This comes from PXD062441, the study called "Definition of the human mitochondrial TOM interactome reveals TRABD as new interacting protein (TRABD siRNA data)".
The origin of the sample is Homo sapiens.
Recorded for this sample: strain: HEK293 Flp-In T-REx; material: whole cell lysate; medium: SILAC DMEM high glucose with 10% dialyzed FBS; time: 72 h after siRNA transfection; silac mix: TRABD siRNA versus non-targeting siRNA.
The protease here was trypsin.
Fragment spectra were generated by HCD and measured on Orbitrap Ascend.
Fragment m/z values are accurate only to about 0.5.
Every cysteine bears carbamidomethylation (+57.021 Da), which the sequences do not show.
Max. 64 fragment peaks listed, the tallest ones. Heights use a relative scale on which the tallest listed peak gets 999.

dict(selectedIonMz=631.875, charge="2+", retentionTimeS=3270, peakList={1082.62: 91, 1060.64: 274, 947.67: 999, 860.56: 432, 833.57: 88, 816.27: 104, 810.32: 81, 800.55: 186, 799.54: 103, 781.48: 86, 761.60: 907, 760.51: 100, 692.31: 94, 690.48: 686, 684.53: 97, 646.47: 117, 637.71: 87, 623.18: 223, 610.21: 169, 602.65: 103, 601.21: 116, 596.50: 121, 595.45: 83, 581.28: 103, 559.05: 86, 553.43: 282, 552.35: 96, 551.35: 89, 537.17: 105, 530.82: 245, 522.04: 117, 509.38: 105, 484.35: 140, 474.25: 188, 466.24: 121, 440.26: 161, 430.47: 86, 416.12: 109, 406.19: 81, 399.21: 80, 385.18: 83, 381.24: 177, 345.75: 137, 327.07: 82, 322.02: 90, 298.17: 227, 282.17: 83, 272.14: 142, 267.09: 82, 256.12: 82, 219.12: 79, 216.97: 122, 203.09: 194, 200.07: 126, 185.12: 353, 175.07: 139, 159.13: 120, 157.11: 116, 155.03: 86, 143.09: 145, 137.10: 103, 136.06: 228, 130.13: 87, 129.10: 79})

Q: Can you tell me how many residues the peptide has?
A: 12 residues.

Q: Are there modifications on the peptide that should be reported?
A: Yes: a heavy SILAC label on R12.

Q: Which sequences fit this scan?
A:
  TTISVAHLLAAR[Label:13C(6)15N(4)]	very strong, 99%

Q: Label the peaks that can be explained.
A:
185.12  y1
256.12  y2
440.26  y4
553.43  y5
690.48  y6
345.75  y6 2+
761.60  y7
381.24  y7 2+
860.56  y8
947.67  y9
203.09  b2
298.17  b3-H2O
385.18  b4-H2O
484.35  b5-H2O
692.31  b7-H2O
175.07  a2
474.25  a5 or y9 2+
530.82  y10 2+ or b11-H2O 2+
1060.64  y10 or b11-H2O
623.18  p-H2O 2+